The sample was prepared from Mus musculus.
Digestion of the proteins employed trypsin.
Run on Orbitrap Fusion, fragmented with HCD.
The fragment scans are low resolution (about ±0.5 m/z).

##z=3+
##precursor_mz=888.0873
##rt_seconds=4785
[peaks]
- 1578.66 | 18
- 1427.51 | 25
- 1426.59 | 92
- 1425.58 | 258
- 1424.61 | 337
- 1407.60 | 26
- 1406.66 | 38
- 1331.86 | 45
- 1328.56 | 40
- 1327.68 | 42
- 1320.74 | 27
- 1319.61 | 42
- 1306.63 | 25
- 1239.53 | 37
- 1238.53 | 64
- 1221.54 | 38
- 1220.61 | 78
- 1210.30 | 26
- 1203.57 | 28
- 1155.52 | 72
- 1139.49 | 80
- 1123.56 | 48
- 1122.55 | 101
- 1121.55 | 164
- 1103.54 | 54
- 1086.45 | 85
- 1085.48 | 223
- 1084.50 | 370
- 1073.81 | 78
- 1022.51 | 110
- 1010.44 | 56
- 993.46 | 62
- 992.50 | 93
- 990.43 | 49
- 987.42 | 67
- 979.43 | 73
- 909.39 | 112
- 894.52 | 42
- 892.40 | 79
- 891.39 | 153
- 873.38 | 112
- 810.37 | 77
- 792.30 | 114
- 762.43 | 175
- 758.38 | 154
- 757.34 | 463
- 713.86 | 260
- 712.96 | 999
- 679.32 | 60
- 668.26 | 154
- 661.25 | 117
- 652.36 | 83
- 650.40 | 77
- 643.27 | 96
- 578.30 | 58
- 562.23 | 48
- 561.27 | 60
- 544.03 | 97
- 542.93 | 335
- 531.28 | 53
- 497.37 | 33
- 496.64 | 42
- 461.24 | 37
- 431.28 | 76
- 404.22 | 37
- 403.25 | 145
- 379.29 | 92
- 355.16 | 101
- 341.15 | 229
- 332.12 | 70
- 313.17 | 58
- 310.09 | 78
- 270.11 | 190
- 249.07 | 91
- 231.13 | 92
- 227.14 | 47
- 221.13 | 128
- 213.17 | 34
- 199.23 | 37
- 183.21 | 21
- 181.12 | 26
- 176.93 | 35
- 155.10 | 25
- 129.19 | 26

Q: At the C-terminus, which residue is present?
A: Residue: serine (S).

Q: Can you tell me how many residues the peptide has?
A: 25 residues long.

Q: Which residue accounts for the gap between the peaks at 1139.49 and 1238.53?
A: For a gap of 99.04, the match is valine (V), with residue mass 99.07.

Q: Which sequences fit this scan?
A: TFTVTEMVTEVPGDAPTEPEKPEAS
Confidence in the match: very strong, 99%

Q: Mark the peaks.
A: 712.96: y14++ | 757.34: y7 | 1084.50: y10 | 1424.61: y14 | 542.93: y10++ | 1425.58: y14 M+1 | 1085.48: y10 M+1 | 762.43: y15++ | 1121.55: b21-H2O++ or b10-H2O | 668.26: b12++ | 758.38: y7 M+1 | 891.39: b8-H2O | 403.25: y4 | 221.13: a2 | 661.25: b6-H2O | 792.30: b7-H2O | 909.39: b8 | 643.27: y6-NH3 | 992.50: b9-H2O or y19++ | 231.13: b2-H2O | 379.29: y7++ | 249.07: b2 | 1139.49: b10 | 892.40: b8-H2O M+1 | 1220.61: b11-H2O | 810.37: b7 | 431.28: b4-H2O | 1155.52: y11 | 332.12: b3-H2O | 987.42: y9 | 1238.53: b11 | 679.32: b6 | 578.30: y11++ | 1010.44: b9 | 531.28: y5 | 1327.68: y13 | 1328.56: y13 M+1 | 1221.54: b11-H2O M+1 | 1406.66: y14-H2O | 404.22: y4 M+1 | 1239.53: b11 M+1 | 176.93: y2 | 1578.66: b15

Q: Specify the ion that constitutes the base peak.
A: m/z 712.96 is identified as y14++, representing the last 14 residues (PGDAPTEPEKPEAS), charge 2+.

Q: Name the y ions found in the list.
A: y2, y4, y5, y7, y9, y10, y11, y13, y14 and y15.

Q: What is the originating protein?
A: Immunoglobulin G-binding protein G (spg, P06654, Streptococcus sp.), residues 347 to 371.